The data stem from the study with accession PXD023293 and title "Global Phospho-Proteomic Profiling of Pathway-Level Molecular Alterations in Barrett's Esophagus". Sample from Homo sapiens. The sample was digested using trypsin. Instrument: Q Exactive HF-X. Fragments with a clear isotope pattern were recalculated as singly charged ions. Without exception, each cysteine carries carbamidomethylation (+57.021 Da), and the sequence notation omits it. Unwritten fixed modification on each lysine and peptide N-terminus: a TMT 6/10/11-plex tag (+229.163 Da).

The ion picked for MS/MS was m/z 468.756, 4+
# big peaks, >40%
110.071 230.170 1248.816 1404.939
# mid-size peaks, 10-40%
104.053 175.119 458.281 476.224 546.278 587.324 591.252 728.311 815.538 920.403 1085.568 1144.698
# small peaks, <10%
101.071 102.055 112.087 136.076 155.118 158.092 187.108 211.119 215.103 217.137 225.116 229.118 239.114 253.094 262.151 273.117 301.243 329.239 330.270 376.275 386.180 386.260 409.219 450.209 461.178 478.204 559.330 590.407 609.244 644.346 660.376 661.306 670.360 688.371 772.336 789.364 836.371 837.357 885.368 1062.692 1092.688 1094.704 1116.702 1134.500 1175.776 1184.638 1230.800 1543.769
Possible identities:
- VEETVKHDWDR (prob. 0.99)
Mods: only the fixed ones | Calculated monoisotopic mass: 1870.9943 Da | Cleavages seen: 9 of 10 | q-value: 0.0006 | Protein's organism: Homo sapiens | Order not shown by the fragments: W9-D10
Fragment ions: 102.055 imm. E, 110.071 imm. H, 112.087 imm. R-NH3, 158.092 y1-NH3+, 175.119 y1+, 230.170 intact tag, 273.117 y2-NH3+, 301.243 a1+, 329.239 b1+, 458.281 b2+, 476.224 y3+, 559.330 a3+, 587.324 b3+, 591.252 y4+, 660.376 a4+, 670.360 b4-H2O+, 688.371 b4+, 728.311 y5+, 1085.568 y6+, 1116.702 a6+, 1144.698 b6+, 1184.638 y7+, 1543.769 y10+